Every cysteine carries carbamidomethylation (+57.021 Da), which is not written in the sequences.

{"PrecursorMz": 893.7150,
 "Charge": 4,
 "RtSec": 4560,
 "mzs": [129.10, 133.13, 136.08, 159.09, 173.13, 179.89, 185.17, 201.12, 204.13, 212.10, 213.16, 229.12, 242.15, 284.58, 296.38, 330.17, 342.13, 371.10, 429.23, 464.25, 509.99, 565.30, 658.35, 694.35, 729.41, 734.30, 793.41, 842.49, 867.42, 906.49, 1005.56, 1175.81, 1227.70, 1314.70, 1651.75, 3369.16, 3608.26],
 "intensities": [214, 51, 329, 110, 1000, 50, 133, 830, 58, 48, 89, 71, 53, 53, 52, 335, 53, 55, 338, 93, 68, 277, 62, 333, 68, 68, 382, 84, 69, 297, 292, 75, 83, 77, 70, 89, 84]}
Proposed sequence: TVEVVESIEKISTESIQTYEETAVIVETM(ox)IGK
How sure: 0.90
Other possibilities: none
PTMs: oxidation on M29
Elemental formula: C155H259N35O58S
Monoisotopic mass: 3570.8114 Da
Precursor error: +5.5 ppm
Explained intensity: 81%
Bond coverage: 11 of 31
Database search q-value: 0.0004
From protein: Filensin (BFSP1, Q12934)
Position in protein: 621-652
Taxon: Homo sapiens
Neutral mass: 3570.831 Da
Residues whose order the peaks leave open: T1-V2, V5-S12, T13-A23, M29-I30, G31-K32
Ions assigned: y1-H2O = 129.10, immonium Y = 136.08, a2 = 173.13, int. VI-CO = 185.17, b2 = 201.12, y2 = 204.13, int. VI = 213.16, int. VE = 229.12, int. IQ = 242.15, b3 = 330.17, b4 = 429.23, y4 = 464.25, y5 = 565.30, y6 = 694.35, y7-CH4SO = 729.41, y7 = 793.41, y8 = 906.49, y9 = 1005.56, b12 = 1314.70

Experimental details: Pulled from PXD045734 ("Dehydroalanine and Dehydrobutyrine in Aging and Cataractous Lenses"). Species sampled: Homo sapiens. The sample: material: lens fiber cells; extract: urea-insoluble fraction; lens region: outer nucleus. Enzymatic digestion was performed using trypsin. How were the spectra acquired? On Q Exactive, using HCD.